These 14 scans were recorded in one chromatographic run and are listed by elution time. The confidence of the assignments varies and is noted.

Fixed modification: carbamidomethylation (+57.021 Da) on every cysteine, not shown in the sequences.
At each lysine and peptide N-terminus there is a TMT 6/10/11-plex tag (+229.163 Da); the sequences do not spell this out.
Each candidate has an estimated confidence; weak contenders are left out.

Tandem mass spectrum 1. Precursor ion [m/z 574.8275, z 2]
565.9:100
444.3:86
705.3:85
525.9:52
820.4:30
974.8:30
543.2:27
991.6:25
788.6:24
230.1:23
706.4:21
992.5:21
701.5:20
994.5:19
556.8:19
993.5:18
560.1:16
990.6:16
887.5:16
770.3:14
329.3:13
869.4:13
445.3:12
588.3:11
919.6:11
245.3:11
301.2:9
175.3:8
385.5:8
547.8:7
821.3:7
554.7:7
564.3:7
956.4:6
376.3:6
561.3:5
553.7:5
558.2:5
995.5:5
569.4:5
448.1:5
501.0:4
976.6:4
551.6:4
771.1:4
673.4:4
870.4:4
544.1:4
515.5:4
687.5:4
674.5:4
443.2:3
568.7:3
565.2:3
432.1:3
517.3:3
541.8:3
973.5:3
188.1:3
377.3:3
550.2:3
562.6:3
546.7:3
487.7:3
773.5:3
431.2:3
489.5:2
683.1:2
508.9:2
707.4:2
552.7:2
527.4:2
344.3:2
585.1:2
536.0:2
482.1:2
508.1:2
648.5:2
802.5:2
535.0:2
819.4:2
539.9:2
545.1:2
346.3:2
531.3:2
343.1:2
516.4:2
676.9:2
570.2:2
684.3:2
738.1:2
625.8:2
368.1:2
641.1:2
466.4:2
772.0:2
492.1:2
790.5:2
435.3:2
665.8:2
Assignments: {"175.3": "y1+ +R", "648.5": "y6+", "705.3": "y7+ +G", "820.4": "y8+ +N(+0.98)", "329.3": "b1+ +V", "444.3": "b2+ +N(+0.98)", "588.3": "b4+ +GS", "701.5": "b5+ +L", "788.6": "b6+ +S", "887.5": "b7+ +V", "974.8": "b8+ +S", "245.3": "y2-NH3+", "687.5": "y7-H2O+", "770.3": "b6-H2O+", "869.4": "b7-H2O+", "301.2": "a1+", "565.9": "parent-H2O++", "445.3": "b2+ iso1", "706.4": "y7+ iso1", "821.3": "y8+ iso1"}
Match: VN(+0.98)GSLSVSR, 99%

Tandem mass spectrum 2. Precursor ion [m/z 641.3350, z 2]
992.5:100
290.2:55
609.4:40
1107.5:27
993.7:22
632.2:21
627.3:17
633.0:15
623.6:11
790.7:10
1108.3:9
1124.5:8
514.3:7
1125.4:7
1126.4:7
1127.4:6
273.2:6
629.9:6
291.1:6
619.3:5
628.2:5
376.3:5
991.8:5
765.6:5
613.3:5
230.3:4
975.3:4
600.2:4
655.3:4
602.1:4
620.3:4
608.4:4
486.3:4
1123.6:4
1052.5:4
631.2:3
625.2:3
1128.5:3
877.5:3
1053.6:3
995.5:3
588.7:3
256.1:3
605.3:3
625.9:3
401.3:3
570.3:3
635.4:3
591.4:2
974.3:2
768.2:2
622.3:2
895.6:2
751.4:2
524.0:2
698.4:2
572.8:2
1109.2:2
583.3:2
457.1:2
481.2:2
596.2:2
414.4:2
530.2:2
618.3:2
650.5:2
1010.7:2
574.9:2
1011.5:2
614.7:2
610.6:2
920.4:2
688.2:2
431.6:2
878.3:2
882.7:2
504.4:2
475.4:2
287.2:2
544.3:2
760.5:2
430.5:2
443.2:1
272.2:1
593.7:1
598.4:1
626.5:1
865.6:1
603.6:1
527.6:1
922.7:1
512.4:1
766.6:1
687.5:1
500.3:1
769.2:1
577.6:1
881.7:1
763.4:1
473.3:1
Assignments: {"290.2": "y2+ +N(+0.98)R", "655.3": "y5+ +YSD", "995.5": "y8+ +NLI", "401.3": "b2+ +GN", "514.3": "b3+ +L", "627.3": "b4+ +I", "877.5": "b6+ +YS", "992.5": "b7+ +D", "1107.5": "b8+ +N(+0.98)", "609.4": "b4-H2O+", "486.3": "a3+", "632.2": "parent-H2O++", "610.6": "b4-H2O+ iso1", "628.2": "b4+ iso1", "993.7": "b7+ iso1", "1108.3": "b8+ iso1"}
Match: GNLIYSDN(+0.98)R, 99%

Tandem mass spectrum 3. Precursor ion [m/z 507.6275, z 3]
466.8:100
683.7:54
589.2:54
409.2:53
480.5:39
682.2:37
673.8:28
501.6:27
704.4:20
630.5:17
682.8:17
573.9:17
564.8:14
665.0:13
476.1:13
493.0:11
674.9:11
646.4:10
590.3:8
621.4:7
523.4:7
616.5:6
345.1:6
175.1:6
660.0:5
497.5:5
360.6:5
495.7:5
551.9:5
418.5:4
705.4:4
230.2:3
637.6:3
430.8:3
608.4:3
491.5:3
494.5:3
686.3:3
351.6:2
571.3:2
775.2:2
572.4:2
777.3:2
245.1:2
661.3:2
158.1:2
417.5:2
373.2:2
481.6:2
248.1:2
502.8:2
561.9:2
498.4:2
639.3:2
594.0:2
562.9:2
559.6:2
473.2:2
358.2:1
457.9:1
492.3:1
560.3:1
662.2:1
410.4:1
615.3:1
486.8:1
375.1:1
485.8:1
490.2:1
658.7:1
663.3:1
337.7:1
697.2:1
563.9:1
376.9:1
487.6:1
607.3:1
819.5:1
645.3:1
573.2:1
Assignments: {"175.1": "y1+ +R", "476.1": "y4+ +TLS", "704.4": "y6+ +DL", "345.1": "b1+ +N(+0.98)", "351.6": "b2++ +K", "409.2": "b3++ +D", "466.8": "b4++ +D", "523.4": "b5++ +L", "573.9": "b6++ +T", "630.5": "b7++ +L", "673.8": "b8++ +S", "158.1": "y1-NH3+", "245.1": "y2-NH3+", "686.3": "y6-H2O+", "564.8": "b6-H2O++", "665.0": "b8-H2O++", "589.2": "y8++ or y5+", "501.6": "parent-H2O+++", "705.4": "y6+ iso1"}
Match: N(+0.98)KDDLTLSR, 99%

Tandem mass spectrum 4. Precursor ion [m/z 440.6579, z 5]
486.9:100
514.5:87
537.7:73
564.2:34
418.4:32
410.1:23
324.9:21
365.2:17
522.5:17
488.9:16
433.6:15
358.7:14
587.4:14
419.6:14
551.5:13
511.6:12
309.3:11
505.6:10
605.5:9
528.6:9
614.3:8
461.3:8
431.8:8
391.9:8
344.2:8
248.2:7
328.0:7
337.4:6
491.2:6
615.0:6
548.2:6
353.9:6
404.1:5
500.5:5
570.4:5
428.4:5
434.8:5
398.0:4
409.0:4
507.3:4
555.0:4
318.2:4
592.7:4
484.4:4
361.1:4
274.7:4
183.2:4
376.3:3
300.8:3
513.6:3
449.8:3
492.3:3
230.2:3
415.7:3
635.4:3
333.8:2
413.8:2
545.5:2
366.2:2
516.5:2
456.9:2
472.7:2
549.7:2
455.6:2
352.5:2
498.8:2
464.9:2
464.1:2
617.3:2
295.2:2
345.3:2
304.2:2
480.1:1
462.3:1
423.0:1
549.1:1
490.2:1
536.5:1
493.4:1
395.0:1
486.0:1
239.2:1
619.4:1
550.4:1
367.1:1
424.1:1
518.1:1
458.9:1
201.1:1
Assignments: {"461.3": "y5+", "635.4": "y7+ +SS", "505.6": "y10++ +VYI", "486.9": "b5++", "537.7": "b6++ +T", "462.3": "y5+ iso1"}
Match: NLASKTNVYISSSAGAR selected as M+2, 55%

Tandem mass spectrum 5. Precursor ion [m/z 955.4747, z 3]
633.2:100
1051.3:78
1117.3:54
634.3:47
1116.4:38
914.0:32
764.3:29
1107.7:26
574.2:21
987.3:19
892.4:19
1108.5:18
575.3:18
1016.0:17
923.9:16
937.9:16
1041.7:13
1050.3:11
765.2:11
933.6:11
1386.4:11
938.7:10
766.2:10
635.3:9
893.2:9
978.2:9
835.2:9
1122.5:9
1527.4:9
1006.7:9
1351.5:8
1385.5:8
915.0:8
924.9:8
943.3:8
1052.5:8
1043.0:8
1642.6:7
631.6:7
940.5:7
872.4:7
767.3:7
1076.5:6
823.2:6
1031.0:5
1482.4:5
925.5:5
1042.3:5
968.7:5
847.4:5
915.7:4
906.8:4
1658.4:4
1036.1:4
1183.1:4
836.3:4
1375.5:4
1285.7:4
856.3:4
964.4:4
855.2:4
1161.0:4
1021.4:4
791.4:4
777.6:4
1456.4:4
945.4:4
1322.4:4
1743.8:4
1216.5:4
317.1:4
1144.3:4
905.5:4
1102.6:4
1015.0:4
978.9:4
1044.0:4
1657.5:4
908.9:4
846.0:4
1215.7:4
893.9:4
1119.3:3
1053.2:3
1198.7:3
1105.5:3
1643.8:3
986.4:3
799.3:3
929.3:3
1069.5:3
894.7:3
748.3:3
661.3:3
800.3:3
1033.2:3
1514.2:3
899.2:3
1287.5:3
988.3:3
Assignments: {"633.2": "y3+ +PCK", "764.3": "y4+ +M", "835.2": "y5+ +A", "892.4": "y6+ +G", "574.2": "b4+", "799.3": "b7+ +PGA", "856.3": "b8+ +G", "943.3": "b9+ +S", "1144.3": "b12+ +GSG", "1215.7": "b13+ +A", "1385.5": "b15+ +GI", "986.4": "b23++", "1015.0": "b24++ +G", "1050.3": "b25++ +A", "1116.4": "b26++ +M", "945.4": "y7-H2O+", "1069.5": "b11-H2O+", "1041.7": "b25-H2O++", "923.9": "y19-NH3++ or y19-H2O++", "634.3": "y3+ iso1", "765.2": "y4+ iso1", "836.3": "y5+ iso1", "893.2": "y6+ iso1"}
Match: AGSEPGAGSGSGAGIGAGATTGAGAMPCK selected as M+1, 90%

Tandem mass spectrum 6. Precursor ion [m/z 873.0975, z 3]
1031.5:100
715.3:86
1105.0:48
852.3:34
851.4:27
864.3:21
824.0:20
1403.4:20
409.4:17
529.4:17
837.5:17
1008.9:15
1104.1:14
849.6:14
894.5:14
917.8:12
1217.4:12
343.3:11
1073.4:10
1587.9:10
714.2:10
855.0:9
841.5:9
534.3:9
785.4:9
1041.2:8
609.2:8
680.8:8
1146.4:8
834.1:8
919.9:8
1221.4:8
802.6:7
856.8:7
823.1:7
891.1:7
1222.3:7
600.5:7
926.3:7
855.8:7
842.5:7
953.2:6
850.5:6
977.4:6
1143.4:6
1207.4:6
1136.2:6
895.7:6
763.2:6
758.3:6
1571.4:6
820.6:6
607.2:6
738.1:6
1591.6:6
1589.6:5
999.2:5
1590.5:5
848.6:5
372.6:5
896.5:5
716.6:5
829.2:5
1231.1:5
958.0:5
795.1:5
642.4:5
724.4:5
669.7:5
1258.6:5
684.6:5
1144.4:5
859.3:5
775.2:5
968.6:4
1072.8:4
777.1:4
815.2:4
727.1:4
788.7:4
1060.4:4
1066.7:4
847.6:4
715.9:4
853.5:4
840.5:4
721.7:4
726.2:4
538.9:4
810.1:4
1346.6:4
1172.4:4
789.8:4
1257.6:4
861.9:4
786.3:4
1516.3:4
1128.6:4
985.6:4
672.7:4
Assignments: {"785.4": "y6+", "1143.4": "y9+ +DDQ", "1403.4": "y11+ +FI", "726.2": "b4+", "680.8": "b9++", "852.3": "b12++ +IDD", "609.2": "b3-H2O+", "1031.5": "b15-H2O++", "786.3": "y6+ iso1", "1144.4": "y9+ iso1"}
Match: M(+15.99)HIVEQTEFIDDQTFQPHR selected as M+1, 98%

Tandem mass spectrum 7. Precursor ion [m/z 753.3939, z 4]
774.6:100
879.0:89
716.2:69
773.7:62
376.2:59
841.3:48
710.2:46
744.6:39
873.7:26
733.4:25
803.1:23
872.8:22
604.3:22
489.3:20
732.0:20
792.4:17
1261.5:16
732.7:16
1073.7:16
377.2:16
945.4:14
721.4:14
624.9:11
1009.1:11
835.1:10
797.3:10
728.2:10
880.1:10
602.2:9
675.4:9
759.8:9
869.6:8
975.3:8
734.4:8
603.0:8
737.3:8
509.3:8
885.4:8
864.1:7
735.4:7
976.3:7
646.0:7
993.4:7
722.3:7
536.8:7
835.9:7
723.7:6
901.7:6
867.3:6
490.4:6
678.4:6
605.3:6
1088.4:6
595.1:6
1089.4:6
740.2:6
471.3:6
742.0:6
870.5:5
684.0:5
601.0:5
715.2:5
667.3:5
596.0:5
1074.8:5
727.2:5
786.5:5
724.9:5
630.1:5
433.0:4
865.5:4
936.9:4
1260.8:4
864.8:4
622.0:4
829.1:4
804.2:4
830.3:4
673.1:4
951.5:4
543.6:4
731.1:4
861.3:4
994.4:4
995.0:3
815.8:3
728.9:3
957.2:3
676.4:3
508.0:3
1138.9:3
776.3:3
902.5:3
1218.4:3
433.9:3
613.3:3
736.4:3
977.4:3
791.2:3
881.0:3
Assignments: {"376.2": "y1+ +K", "489.3": "y2+ +L", "604.3": "y3+ +D", "733.4": "y4+ +E", "993.4": "y6+ +EM", "732.7": "y11++", "602.2": "b6++", "710.2": "b8++ +SQ", "773.7": "b9++ +Q", "872.8": "b11++ +PT", "945.4": "b13++ +GS", "1009.1": "b14++ +Q", "1073.7": "b15++ +E", "1261.5": "b18++ +MED", "975.3": "y6-H2O+", "377.2": "y1+ iso1", "490.4": "y2+ iso1", "605.3": "y3+ iso1", "734.4": "y4+ iso1", "994.4": "y6+ iso1"}
Match: KLDEQMSQQPTGSQEMEDLK selected as M+1, 99%

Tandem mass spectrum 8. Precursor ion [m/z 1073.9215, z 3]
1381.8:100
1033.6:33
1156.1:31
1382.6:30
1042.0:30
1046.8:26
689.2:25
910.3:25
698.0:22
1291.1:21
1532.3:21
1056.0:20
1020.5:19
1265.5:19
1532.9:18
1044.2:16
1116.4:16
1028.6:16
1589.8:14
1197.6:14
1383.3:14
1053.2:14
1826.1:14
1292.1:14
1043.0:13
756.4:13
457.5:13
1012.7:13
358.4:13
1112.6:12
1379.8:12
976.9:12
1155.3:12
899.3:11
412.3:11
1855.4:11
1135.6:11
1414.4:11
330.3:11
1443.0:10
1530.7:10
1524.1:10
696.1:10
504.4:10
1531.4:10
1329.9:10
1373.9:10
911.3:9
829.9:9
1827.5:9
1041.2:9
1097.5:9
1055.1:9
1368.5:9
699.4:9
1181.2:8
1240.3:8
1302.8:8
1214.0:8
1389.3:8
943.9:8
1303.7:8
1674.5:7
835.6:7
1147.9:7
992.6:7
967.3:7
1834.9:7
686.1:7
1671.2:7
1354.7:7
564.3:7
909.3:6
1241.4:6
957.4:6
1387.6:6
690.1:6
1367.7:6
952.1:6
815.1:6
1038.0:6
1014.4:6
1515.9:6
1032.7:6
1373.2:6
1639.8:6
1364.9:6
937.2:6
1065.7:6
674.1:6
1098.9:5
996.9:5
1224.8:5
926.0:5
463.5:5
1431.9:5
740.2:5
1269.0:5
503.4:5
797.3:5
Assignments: {"909.3": "y6+", "926.0": "y12++", "1240.3": "y18++", "1269.0": "y19++ +G", "1381.8": "y21++ +PE", "740.2": "b5+", "797.3": "b6+ +G", "1012.7": "b8+ +SQ", "976.9": "b16++", "1156.1": "b17++ +K", "330.3": "a1+", "358.4": "b1+ or y1-H2O+"}
Match: QVPEGGSQVQEVLEDQKPVSYSK selected as M+1, 80% or QVPEGGSQVQ(+0.98)EVLEDQKPVSYSK, 5%

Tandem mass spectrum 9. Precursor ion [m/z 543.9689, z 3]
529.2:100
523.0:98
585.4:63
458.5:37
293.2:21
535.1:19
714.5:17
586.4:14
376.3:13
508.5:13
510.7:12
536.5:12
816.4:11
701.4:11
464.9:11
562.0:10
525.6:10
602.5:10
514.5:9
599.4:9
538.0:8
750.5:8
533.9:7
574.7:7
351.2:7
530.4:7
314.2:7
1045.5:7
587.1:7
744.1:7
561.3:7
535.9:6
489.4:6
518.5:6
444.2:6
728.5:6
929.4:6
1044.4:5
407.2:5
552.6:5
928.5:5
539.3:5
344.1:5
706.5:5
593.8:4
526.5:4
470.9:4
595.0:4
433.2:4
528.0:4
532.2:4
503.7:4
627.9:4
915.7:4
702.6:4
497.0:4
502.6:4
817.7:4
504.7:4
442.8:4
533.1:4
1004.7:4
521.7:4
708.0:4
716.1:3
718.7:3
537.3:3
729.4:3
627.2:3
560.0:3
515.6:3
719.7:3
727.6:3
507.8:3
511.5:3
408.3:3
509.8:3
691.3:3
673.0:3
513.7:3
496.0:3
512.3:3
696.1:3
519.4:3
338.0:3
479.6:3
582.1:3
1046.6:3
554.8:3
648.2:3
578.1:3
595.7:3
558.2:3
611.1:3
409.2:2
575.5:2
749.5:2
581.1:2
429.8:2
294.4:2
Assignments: {"585.4": "y5+", "293.2": "y5++", "714.5": "y6+ +E", "928.5": "y8+ +DV", "464.9": "y8++", "514.5": "y9++ +V", "489.4": "b2+ +VC", "602.5": "b3+ +L", "701.4": "b4+ +V", "816.4": "b5+ +D", "915.7": "b6+ +V", "458.5": "b6++", "523.0": "b7++ +E", "562.0": "y10-H2O++", "586.4": "y5+ iso1", "702.6": "b4+ iso1"}
Match: VCLVDVEPEALR selected as M+1, 99%

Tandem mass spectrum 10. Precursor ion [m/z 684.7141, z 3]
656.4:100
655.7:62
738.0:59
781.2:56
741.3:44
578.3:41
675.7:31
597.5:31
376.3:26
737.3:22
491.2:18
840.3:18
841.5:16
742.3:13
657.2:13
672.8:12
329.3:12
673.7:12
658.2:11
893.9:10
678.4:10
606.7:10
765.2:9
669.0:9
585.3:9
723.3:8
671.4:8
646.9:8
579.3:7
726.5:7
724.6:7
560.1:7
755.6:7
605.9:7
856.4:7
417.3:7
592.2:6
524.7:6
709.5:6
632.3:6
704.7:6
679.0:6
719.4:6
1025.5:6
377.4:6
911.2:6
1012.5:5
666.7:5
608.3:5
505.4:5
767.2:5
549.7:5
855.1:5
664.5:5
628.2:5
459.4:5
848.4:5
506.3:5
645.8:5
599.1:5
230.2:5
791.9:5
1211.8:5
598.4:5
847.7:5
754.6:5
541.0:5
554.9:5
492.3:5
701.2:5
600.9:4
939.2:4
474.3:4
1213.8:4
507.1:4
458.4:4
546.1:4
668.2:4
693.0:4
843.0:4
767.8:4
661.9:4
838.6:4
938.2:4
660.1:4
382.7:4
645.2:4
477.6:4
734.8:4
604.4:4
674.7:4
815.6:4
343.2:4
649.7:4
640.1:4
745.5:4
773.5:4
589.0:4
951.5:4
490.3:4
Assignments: {"376.3": "y1+ +K", "491.2": "y2+ +D", "578.3": "y3+ +S", "741.3": "y4+ +Y", "840.3": "y5+ +V", "329.3": "b1+ +V", "606.7": "b11++", "655.7": "b12++ +V", "737.3": "b13++ +Y", "781.2": "b14++ +S", "597.5": "b11-H2O++", "678.4": "parent-H2O+++", "377.4": "y1+ iso1", "492.3": "y2+ iso1", "579.3": "y3+ iso1", "742.3": "y4+ iso1"}
Match: VPGGSPMGVSLVYSDK selected as M+1, 99%

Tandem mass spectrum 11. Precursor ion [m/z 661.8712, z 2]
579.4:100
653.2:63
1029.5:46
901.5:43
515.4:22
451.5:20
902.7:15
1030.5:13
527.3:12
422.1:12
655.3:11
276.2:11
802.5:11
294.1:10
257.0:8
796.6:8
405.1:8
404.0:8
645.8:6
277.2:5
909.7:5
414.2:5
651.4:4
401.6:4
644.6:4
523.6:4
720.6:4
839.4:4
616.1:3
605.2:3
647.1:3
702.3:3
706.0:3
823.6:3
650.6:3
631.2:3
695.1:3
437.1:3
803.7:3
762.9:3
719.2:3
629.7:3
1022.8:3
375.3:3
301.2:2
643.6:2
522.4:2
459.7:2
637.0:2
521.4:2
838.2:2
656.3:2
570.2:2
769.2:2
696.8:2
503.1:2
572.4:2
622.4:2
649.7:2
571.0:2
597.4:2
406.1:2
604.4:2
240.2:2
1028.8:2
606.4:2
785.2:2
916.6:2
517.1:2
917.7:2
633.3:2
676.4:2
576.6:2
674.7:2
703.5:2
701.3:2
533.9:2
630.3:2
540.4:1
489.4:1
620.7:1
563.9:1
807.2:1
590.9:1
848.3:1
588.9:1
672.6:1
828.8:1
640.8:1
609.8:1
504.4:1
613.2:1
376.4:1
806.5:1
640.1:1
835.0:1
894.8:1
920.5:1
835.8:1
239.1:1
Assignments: {"294.1": "y2+ +QF", "422.1": "y3+ +Q", "521.4": "y4+ +V", "301.2": "b1+ +A", "414.2": "b2+ +L", "527.3": "b3+ +L", "655.3": "b4+ +Q", "802.5": "b5+ +M(+15.99)", "901.5": "b6+ +V", "1029.5": "b7+ +Q", "276.2": "y2-H2O+", "405.1": "y3-NH3+", "653.2": "parent-H2O++", "406.1": "y3-NH3+ iso1", "656.3": "b4+ iso1", "803.7": "b5+ iso1", "902.7": "b6+ iso1", "1030.5": "b7+ iso1"}
Match: ALLQM(+15.99)VQQF, 99%

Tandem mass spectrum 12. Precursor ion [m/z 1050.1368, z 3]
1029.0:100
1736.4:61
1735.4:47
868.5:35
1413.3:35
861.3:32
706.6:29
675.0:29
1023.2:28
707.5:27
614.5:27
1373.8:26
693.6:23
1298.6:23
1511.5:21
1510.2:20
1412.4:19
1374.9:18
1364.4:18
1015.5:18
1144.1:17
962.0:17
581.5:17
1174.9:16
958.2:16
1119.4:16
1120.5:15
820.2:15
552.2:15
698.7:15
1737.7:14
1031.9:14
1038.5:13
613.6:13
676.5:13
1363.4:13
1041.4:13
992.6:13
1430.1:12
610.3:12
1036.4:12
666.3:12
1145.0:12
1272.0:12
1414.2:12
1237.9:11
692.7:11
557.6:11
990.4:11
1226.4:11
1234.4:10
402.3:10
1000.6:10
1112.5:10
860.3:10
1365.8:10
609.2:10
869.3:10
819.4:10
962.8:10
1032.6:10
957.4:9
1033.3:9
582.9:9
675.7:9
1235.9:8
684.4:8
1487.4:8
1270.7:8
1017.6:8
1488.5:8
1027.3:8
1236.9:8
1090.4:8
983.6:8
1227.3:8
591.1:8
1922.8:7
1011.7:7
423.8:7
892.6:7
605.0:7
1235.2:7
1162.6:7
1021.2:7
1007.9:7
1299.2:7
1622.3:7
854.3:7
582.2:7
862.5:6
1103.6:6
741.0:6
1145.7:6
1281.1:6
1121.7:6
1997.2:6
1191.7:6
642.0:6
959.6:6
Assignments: {"675.0": "y6+", "861.3": "y7+ +W", "990.4": "y8+ +E", "1234.4": "y10+ +DE", "1363.4": "y11+ +E", "1510.2": "y12+ +F", "1735.4": "y14+ +PQ", "868.5": "y14++", "1298.6": "y22++", "552.2": "b3+ +ANH", "609.2": "b4+ +G", "1226.4": "b10+", "613.6": "b10++", "1412.4": "b11+ +W", "706.6": "b11++", "892.6": "b14++ +PQF", "957.4": "b15++ +E", "1144.1": "b18++ +DEE", "1373.8": "b22++", "1430.1": "b23++ +L", "1487.4": "b24++ +N", "591.1": "b4-H2O+", "1364.4": "b22-H2O++", "1119.4": "y9+ or y18++", "1227.3": "b10+ iso1", "1235.2": "y10+ iso1", "1736.4": "y14+ iso1"}
Match: ANHGPGM(+15.99)AMNWPQFEDEEWSADLNR selected as M+1, 55% or ANHGPGMAM(+15.99)NWPQFEDEEWSADLNR selected as M+1, 40%
Same sequence; the site is what is uncertain.

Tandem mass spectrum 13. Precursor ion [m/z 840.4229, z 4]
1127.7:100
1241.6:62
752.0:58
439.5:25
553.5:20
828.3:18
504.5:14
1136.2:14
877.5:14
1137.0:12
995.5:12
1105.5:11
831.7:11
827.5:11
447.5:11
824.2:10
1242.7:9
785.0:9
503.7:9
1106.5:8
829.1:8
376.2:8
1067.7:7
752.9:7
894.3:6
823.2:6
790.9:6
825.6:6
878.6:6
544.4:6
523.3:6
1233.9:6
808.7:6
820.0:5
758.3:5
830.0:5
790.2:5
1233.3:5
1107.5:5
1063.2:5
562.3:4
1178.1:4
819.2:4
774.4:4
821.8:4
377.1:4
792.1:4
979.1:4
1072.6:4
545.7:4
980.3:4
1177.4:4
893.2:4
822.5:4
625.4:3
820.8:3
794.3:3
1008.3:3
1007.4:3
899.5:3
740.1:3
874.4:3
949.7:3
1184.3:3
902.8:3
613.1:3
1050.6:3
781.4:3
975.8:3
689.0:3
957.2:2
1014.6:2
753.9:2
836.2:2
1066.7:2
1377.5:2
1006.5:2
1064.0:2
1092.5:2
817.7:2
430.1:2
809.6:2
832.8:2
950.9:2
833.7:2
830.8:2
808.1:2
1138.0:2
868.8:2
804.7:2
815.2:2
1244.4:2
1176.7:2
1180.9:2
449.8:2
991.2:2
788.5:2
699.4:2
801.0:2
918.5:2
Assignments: {"523.3": "y2+ +FK", "877.5": "y5+ +PEQ", "439.5": "y5++", "1127.7": "y16++", "752.0": "y16+++", "785.0": "y17+++ +V", "794.3": "b5+", "893.2": "b6+ +V", "447.5": "b6++", "1006.5": "b7+ +L", "503.7": "b7++", "1105.5": "b8+ +V", "553.5": "b8++", "1136.2": "b17++", "1241.6": "b19++ +PI", "878.6": "y5+ iso1", "1106.5": "b8+ iso1"}
Match: SSEM(+15.99)NVLVPQ(+0.98)DDDYREFPIPEQFK, 60% or SSEM(+15.99)NVLVPQDDDYREFPIPEQFK selected as M+1, 30%

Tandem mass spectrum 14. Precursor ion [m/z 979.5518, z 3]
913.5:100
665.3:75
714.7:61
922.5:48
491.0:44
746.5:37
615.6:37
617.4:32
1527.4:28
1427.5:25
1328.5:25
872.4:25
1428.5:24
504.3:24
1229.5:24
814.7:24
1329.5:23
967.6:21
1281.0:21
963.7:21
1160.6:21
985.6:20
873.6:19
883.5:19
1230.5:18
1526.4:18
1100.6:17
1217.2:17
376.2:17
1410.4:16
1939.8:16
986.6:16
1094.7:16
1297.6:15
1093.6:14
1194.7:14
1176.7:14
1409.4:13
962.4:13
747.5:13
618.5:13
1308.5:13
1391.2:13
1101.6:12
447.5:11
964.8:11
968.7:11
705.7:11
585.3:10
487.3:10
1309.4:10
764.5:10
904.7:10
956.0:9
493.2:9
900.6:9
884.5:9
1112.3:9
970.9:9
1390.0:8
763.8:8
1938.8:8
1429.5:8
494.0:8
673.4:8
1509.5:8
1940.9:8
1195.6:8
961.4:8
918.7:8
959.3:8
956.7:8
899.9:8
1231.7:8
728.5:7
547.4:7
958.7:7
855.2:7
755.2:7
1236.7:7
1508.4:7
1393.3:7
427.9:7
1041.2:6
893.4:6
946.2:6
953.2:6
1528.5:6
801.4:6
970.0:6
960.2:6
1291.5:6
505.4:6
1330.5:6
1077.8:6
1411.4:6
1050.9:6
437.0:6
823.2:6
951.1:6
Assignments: {"376.2": "y1+ +K", "504.3": "y2+ +Q", "617.4": "y3+ +I", "746.5": "y4+ +E", "883.5": "y5+ +H", "491.0": "y6++ +P", "1093.6": "y7+ +I", "547.4": "y7++", "1194.7": "y8+ +T", "1112.3": "y18++", "1297.6": "y21++ +IEE", "585.3": "b3+ +LIE", "801.4": "b5+ +ES", "872.4": "b6+ +A", "985.6": "b7+ +I", "1100.6": "b8+ +D", "1229.5": "b9+ +E", "665.3": "b10++ +V", "714.7": "b11++ +V", "763.8": "b12++ +V", "814.7": "b13++ +T", "922.5": "b15++ +N(+0.98)T", "1160.6": "b19++", "1217.2": "b20++ +I", "487.3": "y2-NH3+", "728.5": "y4-H2O+", "913.5": "b15-H2O++", "970.0": "b16-H2O++", "967.6": "y15-H2O++ or b7-H2O+", "1176.7": "y19++ or y8-H2O+", "505.4": "y2+ iso1", "618.5": "y3+ iso1", "747.5": "y4+ iso1", "884.5": "y5+ iso1", "986.6": "b7+ iso1", "1101.6": "b8+ iso1", "1195.6": "y8+ iso1", "1230.5": "b9+ iso1"}
Match: LIEESAIDEVVVTN(+0.98)TIPHEIQK, 45%

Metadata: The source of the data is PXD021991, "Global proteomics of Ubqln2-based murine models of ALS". The study's record names Homo sapiens and Mus musculus. Sample details: material: hippocampus; tmt channels: Ubqln2 knockout and wild type littermates mixed; method: TMT10-plex SPS-MS3, Orbitrap Fusion; fraction: 2. Proteolysis: trypsin. Fragmentation technique: CID. Low-resolution MS/MS; allow 0.5 m/z on fragment masses.